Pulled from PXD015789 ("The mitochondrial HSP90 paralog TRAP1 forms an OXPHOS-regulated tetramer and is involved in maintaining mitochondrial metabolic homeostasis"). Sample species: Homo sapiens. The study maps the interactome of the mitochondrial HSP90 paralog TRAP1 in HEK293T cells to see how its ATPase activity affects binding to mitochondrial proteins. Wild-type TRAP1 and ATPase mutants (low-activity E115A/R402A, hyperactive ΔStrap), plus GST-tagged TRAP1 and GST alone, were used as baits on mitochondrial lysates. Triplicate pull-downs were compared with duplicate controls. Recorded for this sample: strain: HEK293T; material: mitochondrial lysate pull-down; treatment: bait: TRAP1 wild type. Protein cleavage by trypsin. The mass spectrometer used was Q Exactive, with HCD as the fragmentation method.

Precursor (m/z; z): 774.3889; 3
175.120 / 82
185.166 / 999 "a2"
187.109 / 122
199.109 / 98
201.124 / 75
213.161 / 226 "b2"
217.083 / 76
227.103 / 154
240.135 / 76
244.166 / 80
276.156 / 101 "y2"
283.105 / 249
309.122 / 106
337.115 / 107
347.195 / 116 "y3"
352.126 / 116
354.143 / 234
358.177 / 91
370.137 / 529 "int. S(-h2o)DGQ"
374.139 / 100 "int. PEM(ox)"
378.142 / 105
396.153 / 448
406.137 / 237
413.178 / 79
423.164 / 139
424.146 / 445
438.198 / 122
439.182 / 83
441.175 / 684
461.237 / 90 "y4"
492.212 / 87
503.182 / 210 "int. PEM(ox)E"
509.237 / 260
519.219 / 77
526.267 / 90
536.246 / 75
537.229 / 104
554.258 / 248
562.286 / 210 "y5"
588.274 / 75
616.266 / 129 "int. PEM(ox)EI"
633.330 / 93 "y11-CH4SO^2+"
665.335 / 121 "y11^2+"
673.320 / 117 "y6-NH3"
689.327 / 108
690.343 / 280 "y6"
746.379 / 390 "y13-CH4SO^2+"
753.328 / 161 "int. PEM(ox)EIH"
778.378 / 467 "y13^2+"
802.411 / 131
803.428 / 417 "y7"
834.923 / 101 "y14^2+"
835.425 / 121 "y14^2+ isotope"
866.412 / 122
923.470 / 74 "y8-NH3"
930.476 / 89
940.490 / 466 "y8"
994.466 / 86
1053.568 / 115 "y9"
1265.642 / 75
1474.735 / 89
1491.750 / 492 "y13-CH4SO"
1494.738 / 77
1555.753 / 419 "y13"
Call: LVS(-h2o)DGQALPEM(ox)EIHLQTNAEK (uncertain) or LVSD(-h2o)GQALPEM(ox)EIHLQTNAEK (outside chance)
Too few site-determining ions to place the modification firmly.
From protein: Heat shock protein 75 kDa, mitochondrial (TRAP1, Q12931)
Residues: 131-151
Organism: Homo sapiens
Observed mass: 2320.145 Da